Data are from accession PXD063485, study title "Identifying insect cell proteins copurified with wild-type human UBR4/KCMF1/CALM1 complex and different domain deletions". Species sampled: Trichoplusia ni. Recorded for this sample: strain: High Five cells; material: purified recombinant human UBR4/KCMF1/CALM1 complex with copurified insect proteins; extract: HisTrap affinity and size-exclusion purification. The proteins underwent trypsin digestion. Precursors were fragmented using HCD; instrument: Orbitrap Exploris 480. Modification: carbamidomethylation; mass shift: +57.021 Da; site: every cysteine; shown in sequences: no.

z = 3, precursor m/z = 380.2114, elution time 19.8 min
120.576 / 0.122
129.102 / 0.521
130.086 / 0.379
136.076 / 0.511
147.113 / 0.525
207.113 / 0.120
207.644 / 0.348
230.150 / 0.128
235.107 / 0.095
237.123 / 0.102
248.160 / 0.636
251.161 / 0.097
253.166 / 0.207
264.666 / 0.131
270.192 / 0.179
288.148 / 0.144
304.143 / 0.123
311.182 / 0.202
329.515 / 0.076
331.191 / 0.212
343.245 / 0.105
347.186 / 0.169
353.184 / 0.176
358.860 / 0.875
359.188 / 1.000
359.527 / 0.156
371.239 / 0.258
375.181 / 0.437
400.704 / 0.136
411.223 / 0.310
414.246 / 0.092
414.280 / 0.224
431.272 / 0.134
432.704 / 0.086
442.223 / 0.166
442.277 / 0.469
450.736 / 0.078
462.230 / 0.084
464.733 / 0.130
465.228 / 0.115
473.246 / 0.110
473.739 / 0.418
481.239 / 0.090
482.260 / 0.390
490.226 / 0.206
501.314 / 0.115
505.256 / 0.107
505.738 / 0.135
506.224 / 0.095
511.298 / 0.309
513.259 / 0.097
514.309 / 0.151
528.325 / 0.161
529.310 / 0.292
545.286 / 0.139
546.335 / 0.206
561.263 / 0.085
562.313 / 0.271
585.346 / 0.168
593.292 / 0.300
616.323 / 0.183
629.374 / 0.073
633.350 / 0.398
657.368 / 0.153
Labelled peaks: y1 (147.113), y2 (248.160), y3 (411.223), y4 (482.260), b2 (270.192), b3 (371.239), b4 (442.277), b5 (529.310), b6 (657.368), y1-H2O (129.102), y1-NH3 (130.086), y2-H2O (230.150), y5-NH3 (593.292), b2-NH3 (253.166), b5-H2O (511.298), a3 (343.245), a4 (414.280), a5 (501.314), a6 (629.374), imm Y (136.076)
Putative peptide: LRTASQAYTK
ID confidence: high, 99%
Alternatives: none
Calculated monoisotopic mass: 1137.6142 Da; Source protein: Conserved oligomeric Golgi complex subunit 4 (LOC113501375, A0A7E5WCD6); Protein positions: 50-59; Measured neutral mass: 1137.612 Da; Residues the ladder does not order: L1-R2